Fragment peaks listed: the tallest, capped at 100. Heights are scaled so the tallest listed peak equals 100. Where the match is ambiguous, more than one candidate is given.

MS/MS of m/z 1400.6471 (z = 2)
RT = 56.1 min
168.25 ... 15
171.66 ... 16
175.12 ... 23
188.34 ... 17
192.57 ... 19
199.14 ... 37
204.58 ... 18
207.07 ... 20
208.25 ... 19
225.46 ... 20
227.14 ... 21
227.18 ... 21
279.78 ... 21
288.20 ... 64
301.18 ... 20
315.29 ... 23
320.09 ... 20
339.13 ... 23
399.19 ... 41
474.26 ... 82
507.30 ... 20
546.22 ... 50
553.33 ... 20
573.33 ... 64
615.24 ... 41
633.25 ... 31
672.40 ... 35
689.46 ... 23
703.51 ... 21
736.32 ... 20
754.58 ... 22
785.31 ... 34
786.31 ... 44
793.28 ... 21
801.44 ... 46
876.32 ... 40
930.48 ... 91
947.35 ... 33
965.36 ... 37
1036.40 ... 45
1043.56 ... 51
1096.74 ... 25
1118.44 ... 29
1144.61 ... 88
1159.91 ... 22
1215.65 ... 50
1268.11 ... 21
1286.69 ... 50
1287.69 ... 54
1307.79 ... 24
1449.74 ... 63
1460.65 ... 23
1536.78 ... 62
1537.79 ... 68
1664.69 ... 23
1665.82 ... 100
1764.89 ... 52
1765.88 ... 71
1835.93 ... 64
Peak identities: 175.12 [y1 +R], 288.20 [y2 +I], 474.26 [y4 +GE], 573.33 [y5 +V], 672.40 [y6 +V], 801.44 [y7 +E], 930.48 [y8 +E], 1043.56 [y9 +I], 1144.61 [y10 +T], 1215.65 [y11 +A], 1286.69 [y12 +A], 1449.74 [y13 +Y], 1536.78 [y14 +S], 1665.82 [y15 +E], 1764.89 [y16 +V], 1835.93 [y17 +A], 227.14 [b2 +[Delta:H(2)C(2)]-TV], 399.19 [b4 +GD], 546.22 [b5 +M[Oxidation]], 633.25 [b6 +S], 793.28 [b7 +C[Carbamidomethyl]], 965.36 [b9 +TA], 1036.40 [b10 +A], 615.24 [b6-H2O], 876.32 [b8-H2O], 947.35 [b9-H2O], 199.14 [a2], 1287.69 [y12 isotope], 1537.79 [y14 isotope]
Candidate: [Delta:H(2)C(2)]-TVGDM[Oxidation]SC[Carbamidomethyl]TAAVESYAATIEEVVGEIR - 90%
Mods: an acetaldehyde adduct on the N-terminus, oxidation on M5 and carbamidomethylation on C7
Explained intensity: 68%
Bonds covered: 21 of 25

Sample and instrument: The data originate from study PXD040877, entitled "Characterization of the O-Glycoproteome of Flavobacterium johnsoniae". The origin of the sample is Flavobacterium johnsoniae UW101. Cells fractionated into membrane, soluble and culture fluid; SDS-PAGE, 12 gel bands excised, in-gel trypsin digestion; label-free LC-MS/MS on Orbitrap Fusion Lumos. Recorded for this sample: strain: UW101; material: soluble fraction; extract: SDS-PAGE gel bands, trypsin digest. The enzyme used for digestion was trypsin. Instrument used: Orbitrap Fusion Lumos.